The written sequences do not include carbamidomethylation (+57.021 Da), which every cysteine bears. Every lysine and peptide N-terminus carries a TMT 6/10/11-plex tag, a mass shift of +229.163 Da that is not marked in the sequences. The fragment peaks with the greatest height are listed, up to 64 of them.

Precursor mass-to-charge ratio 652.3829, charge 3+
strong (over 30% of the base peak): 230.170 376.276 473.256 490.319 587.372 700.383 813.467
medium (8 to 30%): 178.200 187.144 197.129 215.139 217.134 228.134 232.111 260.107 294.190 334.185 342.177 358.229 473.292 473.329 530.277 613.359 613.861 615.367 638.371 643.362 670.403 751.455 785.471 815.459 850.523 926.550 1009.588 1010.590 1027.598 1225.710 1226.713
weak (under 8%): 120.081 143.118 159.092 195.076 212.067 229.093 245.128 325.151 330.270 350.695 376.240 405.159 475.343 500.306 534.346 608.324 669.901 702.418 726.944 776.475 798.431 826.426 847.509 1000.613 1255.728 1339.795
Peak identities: 376.28 y1, 490.32 y2, 587.37 y3, 294.19 y3^2+, 815.46 y5, 358.23 b1, 473.26 b2, 530.28 b3, 643.36 b4, 700.38 b5, 813.47 b6, 926.55 b7, 1027.60 b8, 473.29 y2-NH3, 798.43 y5-NH3, 1009.59 b8-H2O, 615.37 a4, 785.47 a6, 187.14 internal LT-CO, 197.13 internal LT-H2O, 215.14 internal LT, 228.13 internal LN, 229.09 internal NN, 342.18 internal LNN, 230.17 whole tag, 1010.59 b8-H2O M+1
Best hit: QN[Deamidated]GIGILTLNNPNK
Estimated probability: 0.99
Modifications: deamidation on N2
Precursor error: +0.8 ppm
Explained intensity: 68%
Bonds covered: 12 of 13
Taxon: Mus musculus
Observed mass: 1954.127 Da
Order taken from the database: none

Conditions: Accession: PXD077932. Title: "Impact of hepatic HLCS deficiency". Organism: Mus musculus. The sample: run type: fraction series; material: liver; genotype: Hlcs floxed; time: 24 h fasted; tmt mix: eGFP-injected control and iCre-injected Hlcs liver knockout; fraction: 9. Cleavage enzyme: trypsin. Spectra were acquired by HCD fragmentation; the instrument was Orbitrap Fusion Lumos.